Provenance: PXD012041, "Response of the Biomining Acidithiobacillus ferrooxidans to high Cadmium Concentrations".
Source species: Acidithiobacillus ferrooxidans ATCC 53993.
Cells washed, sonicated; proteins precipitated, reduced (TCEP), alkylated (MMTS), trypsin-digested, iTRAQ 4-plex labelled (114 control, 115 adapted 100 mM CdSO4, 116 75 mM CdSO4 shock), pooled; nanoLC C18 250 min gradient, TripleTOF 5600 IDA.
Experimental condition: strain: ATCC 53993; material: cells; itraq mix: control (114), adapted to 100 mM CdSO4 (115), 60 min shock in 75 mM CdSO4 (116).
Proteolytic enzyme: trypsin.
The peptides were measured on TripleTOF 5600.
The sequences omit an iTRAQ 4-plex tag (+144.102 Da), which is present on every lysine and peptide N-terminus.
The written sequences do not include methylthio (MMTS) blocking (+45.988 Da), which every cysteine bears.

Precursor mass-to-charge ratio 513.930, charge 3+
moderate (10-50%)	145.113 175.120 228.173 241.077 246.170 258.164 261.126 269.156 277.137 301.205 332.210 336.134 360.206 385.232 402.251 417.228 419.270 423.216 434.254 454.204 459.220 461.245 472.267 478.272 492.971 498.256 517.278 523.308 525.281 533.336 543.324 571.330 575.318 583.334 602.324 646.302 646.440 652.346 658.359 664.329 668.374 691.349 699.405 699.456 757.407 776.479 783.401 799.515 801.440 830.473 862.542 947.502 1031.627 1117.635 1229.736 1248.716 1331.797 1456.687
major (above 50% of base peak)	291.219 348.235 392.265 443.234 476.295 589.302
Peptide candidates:
1) GSATQPAMEMTK (0.99)
Monoisotopic mass: 1538.7676 Da
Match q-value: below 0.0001
Observed mass: 1538.768 Da
Order not shown by the fragments: G1-A3, P6-A7
Fragment assignments: 291.219 is y1; 392.265 is y2; 523.308 is y3; 652.346 is y4; 783.401 is y5; 360.206 is b3; 461.245 is b4; 589.302 is b5; 757.407 is b7; 443.234 is b4-18; 332.210 is a3; 145.113 is whole tag